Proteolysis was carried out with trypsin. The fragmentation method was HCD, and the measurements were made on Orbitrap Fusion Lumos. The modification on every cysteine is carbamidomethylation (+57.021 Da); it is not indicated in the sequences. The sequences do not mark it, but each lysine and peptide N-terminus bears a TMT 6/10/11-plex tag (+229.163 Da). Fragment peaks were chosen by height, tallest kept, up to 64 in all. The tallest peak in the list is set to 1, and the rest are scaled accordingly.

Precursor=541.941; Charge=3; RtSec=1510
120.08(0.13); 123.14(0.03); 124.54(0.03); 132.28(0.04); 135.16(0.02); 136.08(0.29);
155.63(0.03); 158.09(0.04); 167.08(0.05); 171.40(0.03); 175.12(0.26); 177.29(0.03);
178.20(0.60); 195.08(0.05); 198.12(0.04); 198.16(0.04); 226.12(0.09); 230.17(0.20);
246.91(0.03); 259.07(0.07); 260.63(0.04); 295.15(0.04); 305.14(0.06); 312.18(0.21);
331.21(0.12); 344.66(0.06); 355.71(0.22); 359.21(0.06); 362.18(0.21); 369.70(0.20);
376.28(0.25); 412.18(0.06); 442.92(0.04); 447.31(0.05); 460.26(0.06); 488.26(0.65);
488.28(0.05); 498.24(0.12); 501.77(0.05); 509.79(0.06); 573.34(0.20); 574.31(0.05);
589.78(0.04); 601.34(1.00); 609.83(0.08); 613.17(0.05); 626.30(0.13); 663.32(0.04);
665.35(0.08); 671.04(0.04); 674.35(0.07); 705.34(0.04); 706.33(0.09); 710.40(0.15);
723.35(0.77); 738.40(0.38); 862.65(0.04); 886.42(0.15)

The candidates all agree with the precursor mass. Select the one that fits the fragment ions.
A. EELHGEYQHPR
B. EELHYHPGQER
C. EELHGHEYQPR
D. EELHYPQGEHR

Answer: D

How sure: 0.99
Interpreted peaks:
- 175.12: y1
- 312.18: y2
- 498.24: y4
- 626.30: y5
- 723.35: y6
- 362.18: y6++
- 886.42: y7
- 359.21: b1
- 488.26: b2
- 601.34: b3
- 738.40: b4
- 369.70: b4++
- 158.09: y1-NH3
- 295.15: y2-NH3
- 305.14: y5-NH3++
- 705.34: y6-H2O
- 706.33: y6-NH3
- 331.21: a1
- 460.26: a2
- 573.34: a3
- 710.40: a4
- 198.12: int. PQ-CO
- 226.12: int. PQ
- 412.18: int. PQGE
- 136.08: Y immonium
- 230.17: tag ion